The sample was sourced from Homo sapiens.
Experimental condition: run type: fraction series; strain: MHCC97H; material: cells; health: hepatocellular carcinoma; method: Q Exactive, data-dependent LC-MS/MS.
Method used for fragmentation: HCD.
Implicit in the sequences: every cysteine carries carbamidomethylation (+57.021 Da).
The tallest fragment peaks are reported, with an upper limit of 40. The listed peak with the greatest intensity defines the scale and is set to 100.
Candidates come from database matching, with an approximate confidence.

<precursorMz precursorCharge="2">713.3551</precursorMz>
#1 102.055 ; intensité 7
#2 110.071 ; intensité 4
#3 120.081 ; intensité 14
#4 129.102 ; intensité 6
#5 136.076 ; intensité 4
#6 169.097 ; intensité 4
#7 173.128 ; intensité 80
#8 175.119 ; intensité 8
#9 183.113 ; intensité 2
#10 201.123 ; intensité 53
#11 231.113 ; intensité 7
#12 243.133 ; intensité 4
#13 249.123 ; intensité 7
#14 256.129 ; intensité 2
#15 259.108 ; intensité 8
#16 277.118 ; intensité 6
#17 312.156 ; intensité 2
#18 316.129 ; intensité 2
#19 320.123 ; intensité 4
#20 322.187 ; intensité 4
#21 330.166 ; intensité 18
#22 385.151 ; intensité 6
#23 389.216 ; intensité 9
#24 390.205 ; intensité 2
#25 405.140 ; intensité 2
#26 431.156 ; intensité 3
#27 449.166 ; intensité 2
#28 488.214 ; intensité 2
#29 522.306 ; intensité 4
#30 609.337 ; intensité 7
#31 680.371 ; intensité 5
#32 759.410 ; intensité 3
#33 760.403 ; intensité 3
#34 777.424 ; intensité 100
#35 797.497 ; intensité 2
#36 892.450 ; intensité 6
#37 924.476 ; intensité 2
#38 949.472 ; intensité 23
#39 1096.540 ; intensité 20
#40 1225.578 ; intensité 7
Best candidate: SLEFGDPASSLFR
Match probability: 0.99
Formula: C64H96N16O21 | Mass error: +1.4 ppm | Share of listed intensity explained: 91% | Cleavages seen: 10 of 12 | Protein's organism: Homo sapiens | Measured neutral mass: 1424.696 Da | Residues the ladder does not order: S1-L2, S10-L11
Identified fragments:
mz,ion
777.424,y(7)
173.128,a(2)
201.123,b(2)
949.472,y(9)
1096.540,y(10)
330.166,b(3)
120.081,imm(F)
389.216,y(7)++
175.119,y(1)
259.108,internal EF-H2O
249.123,internal EF-CO
609.337,y(5)
1225.578,y(11)
102.055,imm(E)
892.450,y(8)
277.118,internal EF
680.371,y(6)
522.306,y(4)
320.123,internal FGD
243.133,internal LE
169.097,internal PA
322.187,y(2)
759.410,y(7)-H2O
760.403,y(7)-NH3
256.129,internal PAS
183.113,b(2)-H2O
312.156,b(3)-H2O
449.166,internal EFGD